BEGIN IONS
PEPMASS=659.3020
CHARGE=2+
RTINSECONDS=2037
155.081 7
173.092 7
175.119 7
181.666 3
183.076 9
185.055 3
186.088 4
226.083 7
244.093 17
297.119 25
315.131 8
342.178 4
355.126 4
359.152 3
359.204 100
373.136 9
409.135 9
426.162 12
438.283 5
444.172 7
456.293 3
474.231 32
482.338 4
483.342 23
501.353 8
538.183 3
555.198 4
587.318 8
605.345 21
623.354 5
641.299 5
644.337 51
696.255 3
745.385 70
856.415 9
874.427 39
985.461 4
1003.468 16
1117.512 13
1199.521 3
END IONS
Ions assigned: 173.092 (a2), 175.119 (y1), 183.076 (b2-H2O), 186.088 (int. AN), 226.083 (int. NE-H2O), 244.093 (int. NE), 297.119 (b3-H2O), 315.131 (b3), 342.178 (y3-NH3), 355.126 (int. NEE-H2O), 359.204 (y3), 373.136 (int. NEE), 426.162 (b4-H2O), 444.172 (b4), 474.231 (y4), 587.318 (y5), 644.337 (y6), 745.385 (y7), 856.415 (y8-H2O), 874.427 (y8), 985.461 (y9-H2O), 1003.468 (y9), 1117.512 (y10)
Call: EANEETGIDPSR
Confidence in the match: 0.99
Could also be: -
Molecular formula: C52H84N16O24
Theoretical neutral mass: 1316.5844 Da
Precursor mass error: +3.8 ppm
Explained intensity: 80%
Bond coverage: 9 of 11
Protein: Nudix hydrolase domain-containing protein (Rv3672c, I6XHX8)

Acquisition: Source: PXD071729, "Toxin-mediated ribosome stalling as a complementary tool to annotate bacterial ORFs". The sample under study is from Mycobacterium tuberculosis H37Rv. Cleaved with trypsin. Acquired on Orbitrap Eclipse.